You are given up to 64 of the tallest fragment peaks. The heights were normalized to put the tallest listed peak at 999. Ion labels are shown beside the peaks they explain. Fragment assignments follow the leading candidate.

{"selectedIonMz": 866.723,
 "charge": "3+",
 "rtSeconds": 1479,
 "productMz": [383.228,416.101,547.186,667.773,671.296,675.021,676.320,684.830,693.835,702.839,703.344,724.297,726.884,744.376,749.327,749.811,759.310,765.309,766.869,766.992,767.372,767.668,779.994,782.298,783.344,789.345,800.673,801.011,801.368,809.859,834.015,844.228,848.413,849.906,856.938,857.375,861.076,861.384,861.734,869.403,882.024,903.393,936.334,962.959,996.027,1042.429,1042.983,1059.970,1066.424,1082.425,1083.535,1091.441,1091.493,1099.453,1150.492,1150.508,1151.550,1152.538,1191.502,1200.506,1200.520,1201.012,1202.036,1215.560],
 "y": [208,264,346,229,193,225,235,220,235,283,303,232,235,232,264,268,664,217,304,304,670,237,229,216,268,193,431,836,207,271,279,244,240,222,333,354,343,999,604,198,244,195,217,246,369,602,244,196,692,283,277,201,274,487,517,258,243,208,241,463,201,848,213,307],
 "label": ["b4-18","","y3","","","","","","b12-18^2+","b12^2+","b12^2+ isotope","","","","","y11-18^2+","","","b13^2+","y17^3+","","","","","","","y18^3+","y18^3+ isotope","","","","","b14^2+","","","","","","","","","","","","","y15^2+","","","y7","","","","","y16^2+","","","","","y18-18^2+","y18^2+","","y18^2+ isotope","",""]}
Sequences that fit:
1. VVTTNY(ph)KPVANHQYNIEY(ph)ER - weak
2. VVTTNY(ph)KPVANHQY(ph)NIEYER - very weak
Protein match: General transcription factor IIF subunit 2 (GTF2F2, P13984)
Protein's organism: Homo sapiens
Measured neutral mass: 2597.147 Da

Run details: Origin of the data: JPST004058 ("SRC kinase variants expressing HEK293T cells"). The sample is from Homo sapiens. Experimental condition: strain: HEK293T; material: cell lysate; extract: TiO2 phosphopeptide enrichment. The protease here was trypsin.